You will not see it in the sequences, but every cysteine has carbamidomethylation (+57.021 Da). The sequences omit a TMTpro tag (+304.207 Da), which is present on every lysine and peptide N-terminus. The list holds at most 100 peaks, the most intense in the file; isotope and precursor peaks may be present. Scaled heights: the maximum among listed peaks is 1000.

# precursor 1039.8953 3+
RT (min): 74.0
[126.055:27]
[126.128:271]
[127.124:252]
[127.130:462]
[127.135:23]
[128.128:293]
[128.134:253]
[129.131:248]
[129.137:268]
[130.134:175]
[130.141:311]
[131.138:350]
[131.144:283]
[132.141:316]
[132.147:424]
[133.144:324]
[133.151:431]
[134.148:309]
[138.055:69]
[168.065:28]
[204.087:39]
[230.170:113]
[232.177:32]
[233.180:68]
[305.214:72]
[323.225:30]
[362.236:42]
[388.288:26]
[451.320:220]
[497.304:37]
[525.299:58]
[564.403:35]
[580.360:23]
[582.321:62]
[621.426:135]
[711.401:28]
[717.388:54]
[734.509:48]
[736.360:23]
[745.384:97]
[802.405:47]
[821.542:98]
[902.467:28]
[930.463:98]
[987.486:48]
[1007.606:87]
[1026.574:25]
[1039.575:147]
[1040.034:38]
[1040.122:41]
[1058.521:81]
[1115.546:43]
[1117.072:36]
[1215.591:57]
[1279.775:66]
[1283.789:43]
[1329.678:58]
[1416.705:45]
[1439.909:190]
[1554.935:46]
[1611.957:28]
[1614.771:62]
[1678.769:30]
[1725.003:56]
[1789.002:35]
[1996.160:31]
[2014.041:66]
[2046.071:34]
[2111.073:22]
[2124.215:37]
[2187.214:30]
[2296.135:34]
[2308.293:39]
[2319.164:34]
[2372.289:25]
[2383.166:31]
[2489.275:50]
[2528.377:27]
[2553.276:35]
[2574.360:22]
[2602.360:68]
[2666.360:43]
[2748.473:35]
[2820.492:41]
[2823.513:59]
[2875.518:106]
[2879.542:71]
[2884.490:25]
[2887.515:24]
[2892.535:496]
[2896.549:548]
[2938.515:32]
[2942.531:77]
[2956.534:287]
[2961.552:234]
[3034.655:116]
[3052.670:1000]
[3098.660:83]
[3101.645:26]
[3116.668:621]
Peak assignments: [(451.320, "y1 +K"), (564.403, "y2 +I"), (621.426, "y3 +G"), (734.509, "y4 +L"), (821.542, "y5 +S"), (1007.606, "y7 +GE"), (1439.909, "y8 +K"), (1554.935, "y9 +D"), (1789.002, "y11 +SM(+15.99)"), (362.236, "b1 +G"), (525.299, "b2 +Y"), (582.321, "b3 +G"), (745.384, "b4 +Y"), (802.405, "b5 +G"), (930.463, "b6 +Q"), (987.486, "b7 +G"), (1058.521, "b8 +A"), (1115.546, "b9 +G"), (1329.678, "b11 +TL"), (1416.705, "b12 +S"), (1678.769, "b14 +M(+15.99)D"), (2111.073, "b15 +K"), (1725.003, "y11-CH4SO"), (1996.160, "y14-CH4SO"), (2124.215, "y16-CH4SO"), (1614.771, "b14-CH4SO"), (497.304, "a2"), (717.388, "a4"), (902.467, "a6"), (305.214, "cleaved tag"), (126.128, "reporter ion"), (127.124, "reporter ion"), (127.130, "reporter ion"), (127.135, "reporter ion"), (128.128, "reporter ion"), (128.134, "reporter ion"), (129.131, "reporter ion"), (129.137, "reporter ion"), (130.134, "reporter ion"), (130.141, "reporter ion"), (131.138, "reporter ion"), (131.144, "reporter ion"), (132.141, "reporter ion"), (132.147, "reporter ion"), (133.144, "reporter ion"), (133.151, "reporter ion"), (134.148, "reporter ion")]
Call: GYGYGQGAGTLSM(+15.99)DKGESLGIK, 99%
Molecular formula: C118[13C]21H224N28[15N]6O43S
Calculated mass: 3116.6634 Da
Intensity explained: 56%
Source protein: Cysteine and glycine-rich protein 1 (Csrp1, P47875)
Position in protein: 70-91
Organism: Rattus norvegicus
Neutral mass: 3116.664 Da
Stretches of unproven order: T10-L11, G16-E17

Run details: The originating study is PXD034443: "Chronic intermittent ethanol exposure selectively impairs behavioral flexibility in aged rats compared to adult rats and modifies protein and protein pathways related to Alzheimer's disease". This sample is of Rattus norvegicus origin. Conditions of this sample: material: hippocampus; time: young adult (8 weeks old at start); tmt mix: ethanol gavage and water gavage rats; fraction: 7. The peptides result from digestion with trypsin. Measurements were performed with Q Exactive HF as the instrument.